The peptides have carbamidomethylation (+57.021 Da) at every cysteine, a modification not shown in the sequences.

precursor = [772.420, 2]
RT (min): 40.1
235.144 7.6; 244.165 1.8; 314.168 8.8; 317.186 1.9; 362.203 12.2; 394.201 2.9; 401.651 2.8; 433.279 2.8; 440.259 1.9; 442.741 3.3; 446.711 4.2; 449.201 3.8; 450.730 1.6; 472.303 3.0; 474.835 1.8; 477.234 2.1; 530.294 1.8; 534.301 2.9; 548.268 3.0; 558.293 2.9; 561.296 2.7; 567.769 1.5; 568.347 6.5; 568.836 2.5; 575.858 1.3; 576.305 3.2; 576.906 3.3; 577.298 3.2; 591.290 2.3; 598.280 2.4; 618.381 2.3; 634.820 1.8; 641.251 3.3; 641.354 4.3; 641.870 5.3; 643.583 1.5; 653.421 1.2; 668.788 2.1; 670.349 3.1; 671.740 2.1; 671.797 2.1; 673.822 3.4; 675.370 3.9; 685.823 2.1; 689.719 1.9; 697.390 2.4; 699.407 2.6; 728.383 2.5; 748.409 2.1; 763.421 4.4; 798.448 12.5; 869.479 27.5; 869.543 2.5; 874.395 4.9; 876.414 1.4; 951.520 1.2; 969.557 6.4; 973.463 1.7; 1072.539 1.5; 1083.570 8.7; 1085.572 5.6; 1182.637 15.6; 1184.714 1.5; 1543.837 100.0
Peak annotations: y2 +PK = 244.165 | y5 +PRA = 568.347 | y6 +E = 697.390 | y7 +T = 798.448 | y8 +A = 869.479 | y10 +DV = 1083.570 | y11 +V = 1182.637 | y12^2+ +V = 641.354 | b3 +VYV = 362.203 | b5 +VD = 576.305 | b6 +V = 675.370 | y9-NH3 = 951.520 | b5-H2O = 558.293 | b7-H2O = 728.383 | a2 = 235.144 | parent-H2O^2+ = 763.421 | parent = 1543.837 | internal VVD = 314.168 | internal YVVD = 477.234
Call: VYVVDVATEPRAPK
Assignment confidence: near certain, 99%
Modified residues: none; Elemental formula: C70H114N18O21; Calculated monoisotopic mass: 1542.8406 Da; Backbone bonds with an ion: 9 of 13; Source protein: Methanethiol oxidase (SELENBP1, Q2KJ32); Position in protein: 104-117; Protein's organism: Bos taurus; Stretches of unproven order: V1-Y2, P10-A12, P13-K14

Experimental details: Sample source (organism): Bos taurus. Sample details: strain: Holstein (donor dams); material: pooled embryos; setting: developed in vivo; time: 8-12 cell stage. Cleavage enzyme: trypsin. Instrument of acquisition: timsTOF Pro.